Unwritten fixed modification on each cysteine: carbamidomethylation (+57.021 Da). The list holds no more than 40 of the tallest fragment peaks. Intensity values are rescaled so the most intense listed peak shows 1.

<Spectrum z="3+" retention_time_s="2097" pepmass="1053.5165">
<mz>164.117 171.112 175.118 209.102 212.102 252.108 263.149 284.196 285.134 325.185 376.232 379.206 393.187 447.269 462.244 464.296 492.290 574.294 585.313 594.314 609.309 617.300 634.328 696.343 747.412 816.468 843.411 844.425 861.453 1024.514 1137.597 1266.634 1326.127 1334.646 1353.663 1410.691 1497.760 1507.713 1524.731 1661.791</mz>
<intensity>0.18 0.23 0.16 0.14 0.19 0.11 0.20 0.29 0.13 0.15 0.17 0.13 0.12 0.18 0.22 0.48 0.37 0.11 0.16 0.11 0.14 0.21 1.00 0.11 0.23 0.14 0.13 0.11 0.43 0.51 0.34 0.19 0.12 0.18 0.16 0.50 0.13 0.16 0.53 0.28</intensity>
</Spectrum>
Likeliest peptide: VALAHPNIHFSFYHNGSELYNLPAAGYR - almost certain
Molecular formula: C147H208N40O39
Monoisotopic mass: 3157.5522 Da
Mass error: -7.8 ppm
Bonds covered: 16 of 27
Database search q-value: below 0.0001
Source protein: DNA mismatch repair protein MutL (mutL, A5FNH2)
Residues: 179-206
Precursor neutral mass: 3157.528 Da
Interpreted peaks: 171.112 [b2+] | 175.118 [y1+] | 209.102 [internal AH] | 212.102 [internal PN] | 252.108 [internal HN] | 284.196 [b3+] | 285.134 [internal HF] | 325.185 [internal PNI] | 462.244 [internal HPNI] | 464.296 [a5+] | 492.290 [b5+] | 585.313 [b11-H2O++] | 594.314 [b11++] | 609.309 [internal PNIHF] | 617.300 [y6-NH3+] | 634.328 [y6+] | 696.343 [internal PNIHFS] | 747.412 [y7+] | 816.468 [b8+] | 844.425 [y8-NH3+] | 861.453 [y8+] | 1024.514 [y9+] | 1137.597 [y10+] | 1266.634 [y11+] | 1353.663 [y12+] | 1410.691 [y13+] | 1497.760 [b13+] | 1507.713 [y14-NH3+] | 1524.731 [y14+] | 1661.791 [y15+]

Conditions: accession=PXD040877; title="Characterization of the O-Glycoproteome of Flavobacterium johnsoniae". Biological source: Flavobacterium johnsoniae UW101. Experimental condition: strain: UW101; material: soluble fraction; extract: SDS-PAGE gel bands, trypsin digest. The peptides come from proteins digested with trypsin. Measured on Orbitrap Fusion Lumos.